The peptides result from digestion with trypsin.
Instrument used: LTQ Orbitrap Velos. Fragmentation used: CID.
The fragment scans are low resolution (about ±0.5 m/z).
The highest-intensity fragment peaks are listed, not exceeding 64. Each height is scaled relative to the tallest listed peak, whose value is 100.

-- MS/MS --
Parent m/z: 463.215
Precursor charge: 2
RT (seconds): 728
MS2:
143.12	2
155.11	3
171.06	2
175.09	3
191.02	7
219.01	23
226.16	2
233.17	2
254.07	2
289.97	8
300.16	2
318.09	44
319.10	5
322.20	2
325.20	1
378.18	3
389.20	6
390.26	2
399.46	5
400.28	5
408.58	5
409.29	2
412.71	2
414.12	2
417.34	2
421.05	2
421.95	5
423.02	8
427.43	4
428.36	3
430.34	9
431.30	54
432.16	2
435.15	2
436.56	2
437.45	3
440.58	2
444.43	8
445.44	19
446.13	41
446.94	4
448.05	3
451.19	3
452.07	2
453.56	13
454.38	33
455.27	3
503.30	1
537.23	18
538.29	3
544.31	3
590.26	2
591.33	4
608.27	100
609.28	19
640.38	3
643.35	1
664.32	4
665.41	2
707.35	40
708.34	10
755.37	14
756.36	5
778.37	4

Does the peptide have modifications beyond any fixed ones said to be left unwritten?
Yes, specifically oxidation on M1 and oxidation on M7.

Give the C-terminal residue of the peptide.
It is arginine (R).

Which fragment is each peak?
175.09 (y1 +R), 322.20 (y2 +M[+15.9949]), 423.02 (y3 +T), 537.23 (y4 +N), 608.27 (y5 +A), 707.35 (y6 +V), 778.37 (y7 +A), 219.01 (b2 +M[+15.9949]A), 318.09 (b3 +V), 389.20 (b4 +A), 590.26 (y5-H2O), 591.33 (y5-NH3), 191.02 (a2), 454.38 (precursor-H2O^2), 390.26 (b4 M+1), 538.29 (y4 M+1), 609.28 (y5 M+1), 708.34 (y6 M+1)

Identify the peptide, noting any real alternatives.
M[+15.9949]AVANTM[+15.9949]R
Confidence in the match: very strong

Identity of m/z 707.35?
Ion y6 is the peak at m/z 707.35: the last 6 residues (VANTMR), charge 1+.

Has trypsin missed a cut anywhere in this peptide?
No missed cleavages.

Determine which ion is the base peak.
m/z 608.27 is labelled y5, which refers to the last 5 residues (ANTMR), charge 1+.

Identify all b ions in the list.
b2, b3 and b4.